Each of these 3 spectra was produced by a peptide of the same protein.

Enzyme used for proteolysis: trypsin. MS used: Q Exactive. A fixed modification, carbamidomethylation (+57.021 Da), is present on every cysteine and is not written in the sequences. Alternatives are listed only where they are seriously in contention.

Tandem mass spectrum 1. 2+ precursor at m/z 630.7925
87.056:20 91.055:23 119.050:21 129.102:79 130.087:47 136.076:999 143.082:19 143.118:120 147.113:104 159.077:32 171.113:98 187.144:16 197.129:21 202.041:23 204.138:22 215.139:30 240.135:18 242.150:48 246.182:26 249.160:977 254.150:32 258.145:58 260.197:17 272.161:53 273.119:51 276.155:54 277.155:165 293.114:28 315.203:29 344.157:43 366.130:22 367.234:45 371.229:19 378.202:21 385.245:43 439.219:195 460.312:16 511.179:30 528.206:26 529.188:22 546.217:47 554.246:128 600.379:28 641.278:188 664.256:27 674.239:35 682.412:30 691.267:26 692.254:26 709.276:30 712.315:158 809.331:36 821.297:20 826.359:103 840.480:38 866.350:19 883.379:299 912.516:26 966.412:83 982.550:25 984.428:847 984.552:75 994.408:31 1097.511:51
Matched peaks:
| m/z | ion |
|---|---|
| 147.11 | y(1) +K |
| 276.16 | y(2) +E |
| 439.22 | y(3) +Y |
| 554.25 | y(4) +D |
| 641.28 | y(5) +S |
| 712.32 | y(6) +A |
| 826.36 | y(7) +N |
| 883.38 | y(8) +G |
| 984.43 | y(9) +T |
| 1097.51 | y(10) +I |
| 277.16 | b(2) +YI |
| 378.20 | b(3) +T |
| 129.10 | y(1)-H2O |
| 130.09 | y(1)-NH3 |
| 258.15 | y(2)-H2O |
| 809.33 | y(7)-NH3 |
| 866.35 | y(8)-NH3 |
| 966.41 | y(9)-H2O |
| 249.16 | a(2) |
| 159.08 | int(TG) |
| 187.14 | int(IT-CO) |
| 197.13 | int(IT-H2O) |
| 215.14 | int(IT) |
| 254.15 | int(ITG-H2O) |
| 272.16 | int(ITG) |
| 273.12 | int(TGN) |
| 293.11 | int(YE) |
| 344.16 | int(TGNA) |
| 366.13 | int(SDY) |
| 87.06 | imm(N) |
| 136.08 | imm(Y) |
Shortlist: {"YITGNASDYEK": "near certain"}

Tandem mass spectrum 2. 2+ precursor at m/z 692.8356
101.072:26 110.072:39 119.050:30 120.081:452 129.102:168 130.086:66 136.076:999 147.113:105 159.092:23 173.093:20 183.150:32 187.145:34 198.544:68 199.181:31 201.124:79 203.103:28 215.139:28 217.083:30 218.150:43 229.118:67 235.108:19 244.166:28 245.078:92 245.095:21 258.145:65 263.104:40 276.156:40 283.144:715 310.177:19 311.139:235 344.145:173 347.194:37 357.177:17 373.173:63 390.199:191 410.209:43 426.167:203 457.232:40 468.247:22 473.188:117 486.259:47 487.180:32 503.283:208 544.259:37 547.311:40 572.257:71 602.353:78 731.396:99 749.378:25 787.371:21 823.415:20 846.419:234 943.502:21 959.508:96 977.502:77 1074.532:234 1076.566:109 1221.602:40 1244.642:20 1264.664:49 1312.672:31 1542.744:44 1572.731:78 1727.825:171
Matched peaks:
| m/z | ion |
|---|---|
| 147.11 | y(1) +K |
| 276.16 | y(2) +E |
| 390.20 | y(3) +N |
| 503.28 | y(4) +L |
| 602.35 | y(5) +V |
| 731.40 | y(6) +E |
| 846.42 | y(7) +D |
| 959.51 | y(8) +I |
| 1074.53 | y(9) +D |
| 1221.60 | y(10) +F |
| 311.14 | b(2) +YF |
| 426.17 | b(3) +D |
| 129.10 | y(1)-H2O |
| 130.09 | y(1)-NH3 |
| 258.15 | y(2)-H2O |
| 373.17 | y(3)-NH3 |
| 486.26 | y(4)-NH3 |
| 283.14 | a(2) |
| 201.12 | int(DI-CO) |
| 217.08 | int(DE-CO) |
| 229.12 | int(DI) |
| 235.11 | int(FD-CO) |
| 245.08 | int(DE) |
| 263.10 | int(FD) |
| 344.15 | int(DID) |
| 357.18 | int(LNE) |
| 457.23 | int(IDEV) |
| 473.19 | int(DIDE) |
| 120.08 | imm(F) |
| 136.08 | imm(Y) |
Shortlist: {"YFDIDEVLNEK": "near certain"}

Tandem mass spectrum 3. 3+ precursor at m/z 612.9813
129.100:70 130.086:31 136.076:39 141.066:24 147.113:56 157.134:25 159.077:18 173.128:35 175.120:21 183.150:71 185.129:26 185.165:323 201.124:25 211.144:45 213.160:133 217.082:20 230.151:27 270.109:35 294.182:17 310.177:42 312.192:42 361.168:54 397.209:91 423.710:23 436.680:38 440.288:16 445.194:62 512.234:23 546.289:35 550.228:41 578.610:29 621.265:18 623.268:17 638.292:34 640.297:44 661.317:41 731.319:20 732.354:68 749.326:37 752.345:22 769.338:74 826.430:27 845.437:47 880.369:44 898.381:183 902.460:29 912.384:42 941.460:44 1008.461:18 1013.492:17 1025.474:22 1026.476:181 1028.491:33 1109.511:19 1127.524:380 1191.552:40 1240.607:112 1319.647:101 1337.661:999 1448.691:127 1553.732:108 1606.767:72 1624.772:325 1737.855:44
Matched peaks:
| m/z | ion |
|---|---|
| 147.11 | y(1) +K |
| 310.18 | y(2) +Y |
| 397.21 | y(3) +S |
| 512.23 | y(4) +D |
| 640.30 | y(5) +Q |
| 769.34 | y(6) +E |
| 898.38 | y(7) +E |
| 1026.48 | y(8) +K |
| 1127.52 | y(9) +T |
| 1240.61 | y(10) +L |
| 1337.66 | y(11) +P |
| 1553.73 | y(13) +SE |
| 1624.77 | y(14) +A |
| 1737.86 | y(15) +L |
| 213.16 | b(2) +VL |
| 130.09 | y(1)-NH3 |
| 623.27 | y(5)-NH3 |
| 880.37 | y(7)-H2O |
| 1008.46 | y(8)-H2O |
| 1109.51 | y(9)-H2O |
| 1319.65 | y(11)-H2O |
| 1448.69 | y(12)-H2O |
| 1606.77 | y(14)-H2O |
| 185.17 | a(2) |
| 141.07 | int(AS-H2O) |
| 157.13 | int(LA-CO) |
| 159.08 | int(AS) |
| 183.15 | int(PL-CO) |
| 185.13 | int(LA) |
| 211.14 | int(PL) |
| 217.08 | int(SE) |
| 230.15 | int(TK) |
| 294.18 | int(PLT-H2O) |
| 312.19 | int(PLT) |
| 440.29 | int(PLTK) |
| 136.08 | imm(Y) |
Shortlist: {"VLASEPLTKEEQDSYK": "near certain"}

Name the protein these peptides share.
Uronate isomerase (uxaC, A0A0B7H3E9, Treponema phagedenis).

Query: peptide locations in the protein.
YITGNASDYEK (73-83), YFDIDEVLNEK (110-120), VLASEPLTKEEQDSYK (259-274).

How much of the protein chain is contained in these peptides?
8% of the sequence (38 out of 466 residues).